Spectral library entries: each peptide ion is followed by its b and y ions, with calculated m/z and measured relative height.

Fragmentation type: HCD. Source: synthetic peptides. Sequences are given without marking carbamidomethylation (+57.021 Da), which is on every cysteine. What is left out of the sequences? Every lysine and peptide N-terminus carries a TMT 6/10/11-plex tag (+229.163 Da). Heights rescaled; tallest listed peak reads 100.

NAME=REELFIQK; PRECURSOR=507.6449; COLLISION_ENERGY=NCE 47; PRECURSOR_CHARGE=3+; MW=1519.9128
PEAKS
[193.639,16.0] <b(1)++>,
[258.161,14.0] <b(2)++>,
[322.682,100.0] <b(3)++>,
[376.276,58.0] <y(1)>,
[379.224,23.0] <b(4)++>,
[386.271,15.0] <b(1)>,
[452.758,17.0] <b(5)++>,
[504.334,56.0] <y(2)>,
[515.314,10.0] <b(2)>,
[573.329,5.0] <b(7)++>,
[617.418,21.0] <y(3)>,
[644.357,39.0] <b(3)>,
[757.441,22.0] <b(4)>,
[764.487,5.0] <y(4)>,
[904.509,14.0] <b(5)>

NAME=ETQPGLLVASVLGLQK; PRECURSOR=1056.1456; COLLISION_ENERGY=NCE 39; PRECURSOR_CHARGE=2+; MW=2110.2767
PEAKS
[359.213,46.3] <b(1)>,
[376.276,46.3] <y(1)>,
[460.260,50.5] <b(2)>,
[504.334,38.9] <y(2)>,
[588.319,100.0] <b(3)>,
[617.418,15.8] <y(3)>,
[674.440,48.4] <y(4)>,
[685.372,4.2] <b(4)>,
[742.393,20.0] <b(5)>,
[787.524,32.6] <y(5)>,
[855.477,37.9] <b(6)>,
[886.592,10.5] <y(6)>,
[968.561,29.5] <b(7)>,
[973.624,23.2] <y(7)>,
[1044.661,26.3] <y(8)>,
[1067.630,18.9] <b(8)>,
[1138.667,10.5] <b(9)>,
[1143.730,15.8] <y(9)>,
[1225.699,7.4] <b(10)>,
[1256.814,10.5] <y(10)>,
[1324.767,4.2] <b(11)>,
[1369.898,3.2] <y(11)>,
[1426.919,4.2] <y(12)>,
[1437.851,4.2] <b(12)>,
[1494.873,3.2] <b(13)>,
[1523.972,22.1] <y(13)>,
[1607.957,2.1] <b(14)>,
[1736.016,1.1] <b(15)>,
[1753.078,2.1] <y(15)>

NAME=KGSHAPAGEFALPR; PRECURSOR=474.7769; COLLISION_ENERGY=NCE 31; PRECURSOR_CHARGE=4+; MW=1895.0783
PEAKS
[175.119,5.0] <y(1)>,
[272.172,15.0] <y(2)>,
[290.185,13.0] <b(4)+++>,
[302.184,3.0] <y(5)++>,
[313.864,11.0] <b(5)+++>,
[346.215,6.0] <b(6)+++>,
[366.244,5.0] <b(3)++>,
[369.894,9.0] <b(7)+++>,
[385.256,15.0] <y(3)>,
[388.901,8.0] <b(8)+++>,
[431.915,17.0] <b(9)+++>,
[434.774,69.0] <b(4)++>,
[456.293,57.0] <y(4)>,
[470.292,100.0] <b(5)++>,
[479.261,15.0] <y(9)++>,
[480.938,3.0] <b(10)+++>,
[518.819,2.0] <b(6)++>,
[554.337,7.0] <b(7)++>,
[582.848,16.0] <b(8)++>,
[603.361,29.0] <y(5)>,
[647.369,30.0] <b(9)++>,
[720.904,5.0] <b(10)++>,
[731.482,1.0] <b(3)>,
[732.404,7.0] <y(6)>,
[756.422,3.0] <b(11)++>,
[789.425,30.0] <y(7)>,
[860.462,19.0] <y(8)>,
[868.541,1.0] <b(4)>,
[939.578,3.0] <b(5)>,
[957.515,10.0] <y(9)>

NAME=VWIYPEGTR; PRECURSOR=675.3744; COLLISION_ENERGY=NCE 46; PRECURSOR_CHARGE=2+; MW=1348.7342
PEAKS
[175.119,59.0] <y(1)>,
[276.167,6.0] <y(2)>,
[329.239,100.0] <b(1)>,
[333.188,45.0] <y(3)>,
[418.219,2.0] <y(7)++>,
[462.231,4.0] <y(4)>,
[515.318,91.0] <b(2)>,
[559.283,25.0] <y(5)>,
[628.402,40.0] <b(3)>,
[722.347,12.0] <y(6)>,
[791.465,9.0] <b(4)>,
[835.431,10.0] <y(7)>,
[1021.510,11.0] <y(8)>

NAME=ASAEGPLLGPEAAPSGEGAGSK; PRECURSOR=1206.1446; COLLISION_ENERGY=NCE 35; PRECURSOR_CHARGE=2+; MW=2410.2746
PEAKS
[301.207,14.0] <b(1)>,
[376.276,13.0] <y(1)>,
[388.239,14.0] <b(2)>,
[459.276,18.0] <b(3)>,
[463.308,8.0] <y(2)>,
[520.329,20.0] <y(3)>,
[588.319,44.0] <b(4)>,
[591.366,7.0] <y(4)>,
[645.341,32.0] <b(5)>,
[648.388,30.0] <y(5)>,
[693.857,1.0] <y(13)++>,
[742.393,11.0] <b(6)>,
[777.430,5.0] <y(6)>,
[834.452,14.0] <y(7)>,
[835.452,2.0] <y(16)++>,
[855.477,53.0] <b(7)>,
[883.978,1.0] <y(17)++>,
[921.484,6.0] <y(8)>,
[968.561,53.0] <b(8)>,
[1018.537,100.0] <y(9)>,
[1025.583,28.0] <b(9)>,
[1089.574,25.0] <y(10)>,
[1160.611,16.0] <y(11)>,
[1251.678,12.0] <b(11)>,
[1289.653,4.0] <y(12)>,
[1322.715,15.0] <b(12)>,
[1386.706,23.0] <y(13)>,
[1393.752,17.0] <b(13)>,
[1443.728,41.0] <y(14)>,
[1556.812,11.0] <y(15)>,
[1577.837,1.0] <b(15)>,
[1669.896,1.0] <y(16)>,
[1763.901,2.0] <b(17)>,
[1766.949,3.0] <y(17)>,
[1823.970,6.0] <y(18)>,
[1891.960,1.0] <b(19)>

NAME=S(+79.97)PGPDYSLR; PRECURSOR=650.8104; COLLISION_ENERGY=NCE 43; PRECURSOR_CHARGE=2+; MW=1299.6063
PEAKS
[175.119,80.0] <y(1)>,
[288.203,12.0] <y(2)>,
[375.235,10.0] <y(3)>,
[375.693,2.0] <y(6)++>,
[397.169,31.0] <b(1)>,
[452.730,2.0] <y(8)++>,
[538.298,100.0] <y(4)>,
[551.243,9.0] <b(3)>,
[750.378,10.0] <y(6)>,
[763.323,8.0] <b(5)>,
[807.400,15.0] <y(7)>,
[904.452,39.0] <y(8)>

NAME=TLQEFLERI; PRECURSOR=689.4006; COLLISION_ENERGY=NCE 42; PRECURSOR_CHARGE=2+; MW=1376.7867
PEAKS
[132.102,5.0] <y(1)>,
[288.203,36.0] <y(2)>,
[331.218,49.0] <b(1)>,
[339.203,2.0] <y(5)++>,
[417.246,11.0] <y(3)>,
[444.302,39.0] <b(2)>,
[530.330,5.0] <y(4)>,
[572.361,43.0] <b(3)>,
[623.853,12.0] <b(8)++>,
[677.398,21.0] <y(5)>,
[701.403,100.0] <b(4)>,
[806.441,8.0] <y(6)>,
[848.472,51.0] <b(5)>,
[934.499,21.0] <y(7)>,
[961.556,16.0] <b(6)>,
[1047.583,14.0] <y(8)>,
[1090.598,14.0] <b(7)>

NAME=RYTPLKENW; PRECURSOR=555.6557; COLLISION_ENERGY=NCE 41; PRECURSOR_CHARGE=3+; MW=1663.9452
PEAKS
[193.639,82.0] <b(1)++>,
[205.097,48.0] <y(1)>,
[319.140,14.0] <y(2)>,
[325.695,32.0] <b(3)++>,
[374.221,16.0] <b(4)++>,
[386.271,100.0] <b(1)>,
[430.763,26.0] <b(5)++>,
[549.335,19.0] <b(2)>,
[609.392,58.0] <b(6)++>,
[650.382,35.0] <b(3)>,
[673.913,44.0] <b(7)++>,
[730.935,40.0] <b(8)++>,
[805.441,61.0] <y(4)>,
[860.519,93.0] <b(5)>,
[1015.577,46.0] <y(6)>

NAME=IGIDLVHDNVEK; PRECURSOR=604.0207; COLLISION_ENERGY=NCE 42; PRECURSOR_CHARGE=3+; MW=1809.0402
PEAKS
[343.254,8.0] <b(1)>,
[376.276,21.0] <y(1)>,
[400.276,9.0] <b(2)>,
[485.761,6.0] <y(6)++>,
[489.303,2.0] <b(7)++>,
[505.318,22.0] <y(2)>,
[513.360,9.0] <b(3)>,
[546.816,7.0] <b(8)++>,
[603.838,2.0] <b(9)++>,
[604.387,11.0] <y(3)>,
[628.387,100.0] <b(4)>,
[718.430,17.0] <y(4)>,
[741.471,43.0] <b(5)>,
[833.457,18.0] <y(5)>,
[840.539,22.0] <b(6)>,
[970.516,5.0] <y(6)>

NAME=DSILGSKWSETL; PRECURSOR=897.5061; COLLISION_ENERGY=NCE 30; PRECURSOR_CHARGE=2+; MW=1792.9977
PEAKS
[345.197,35.0] <b(1)>,
[432.229,18.0] <b(2)>,
[545.313,31.0] <b(3)>,
[580.358,31.0] <b(7)++>,
[658.397,33.0] <b(4)>,
[673.398,39.0] <b(8)++>,
[715.419,7.0] <b(5)>,
[716.914,32.0] <b(9)++>,
[781.435,100.0] <b(10)++>,
[802.451,6.0] <b(6)>,
[831.959,63.0] <b(11)++>,
[992.561,8.0] <y(6)>,
[1079.593,7.0] <y(7)>,
[1136.615,28.0] <y(8)>,
[1249.699,18.0] <y(9)>,
[1362.783,5.0] <y(10)>,
[1449.815,16.0] <y(11)>

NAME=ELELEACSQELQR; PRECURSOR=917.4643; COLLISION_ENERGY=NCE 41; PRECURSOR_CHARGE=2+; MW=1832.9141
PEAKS
[175.119,58.0] <y(1)>,
[303.178,12.0] <y(2)>,
[359.213,100.0] <b(1)>,
[416.262,28.0] <y(3)>,
[472.297,38.0] <b(2)>,
[545.304,10.0] <y(4)>,
[601.339,88.0] <b(3)>,
[673.363,6.0] <y(5)>,
[714.424,41.0] <b(4)>,
[760.395,12.0] <y(6)>,
[843.466,62.0] <b(5)>,
[914.503,36.0] <b(6)>,
[920.425,9.0] <y(7)>,
[991.463,31.0] <y(8)>,
[1074.534,13.0] <b(7)>,
[1120.505,15.0] <y(9)>,
[1161.566,6.0] <b(8)>,
[1233.589,21.0] <y(10)>,
[1362.632,13.0] <y(11)>,
[1418.667,4.0] <b(10)>,
[1475.716,18.0] <y(12)>

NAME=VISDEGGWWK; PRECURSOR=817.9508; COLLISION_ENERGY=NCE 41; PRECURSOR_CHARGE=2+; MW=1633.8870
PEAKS
[329.239,100.0] <b(1)>,
[376.276,57.0] <y(1)>,
[442.323,33.0] <b(2)>,
[529.355,11.0] <b(3)>,
[562.355,51.0] <y(2)>,
[644.382,54.0] <b(4)>,
[748.434,13.0] <y(3)>,
[773.424,15.0] <b(5)>,
[805.456,11.0] <y(4)>,
[830.446,14.0] <b(6)>,
[862.477,19.0] <y(5)>,
[887.467,34.0] <b(7)>,
[991.520,17.0] <y(6)>,
[1073.547,12.0] <b(8)>,
[1106.547,6.0] <y(7)>,
[1193.579,13.0] <y(8)>,
[1259.626,4.0] <b(9)>,
[1306.663,10.0] <y(9)>

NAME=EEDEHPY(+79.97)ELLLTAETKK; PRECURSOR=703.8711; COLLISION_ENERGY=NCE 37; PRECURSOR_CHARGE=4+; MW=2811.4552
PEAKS
[359.213,6.0] <b(1)>,
[367.270,2.0] <y(2)++>,
[376.276,26.0] <y(1)>,
[417.794,11.0] <y(3)++>,
[435.196,12.0] <b(5)++>,
[482.316,8.0] <y(4)++>,
[483.722,3.0] <b(6)++>,
[488.255,7.0] <b(2)>,
[517.834,22.0] <y(5)++>,
[568.358,56.0] <y(6)++>,
[603.282,44.0] <b(3)>,
[605.237,20.0] <b(7)++>,
[624.900,59.0] <y(7)++>,
[648.700,100.0] <y(12)+++>,
[669.758,26.0] <b(8)++>,
[681.442,40.0] <y(8)++>,
[694.386,6.0] <y(13)+++>,
[726.300,32.0] <b(9)++>,
[732.325,52.0] <b(4)>,
[737.984,23.0] <y(9)++>,
[782.842,10.0] <b(10)++>,
[802.505,22.0] <y(10)++>,
[869.384,49.0] <b(5)>,
[924.020,14.0] <y(11)++>,
[972.547,16.0] <y(12)++>,
[1034.661,4.0] <y(5)>,
[1135.709,3.0] <y(6)>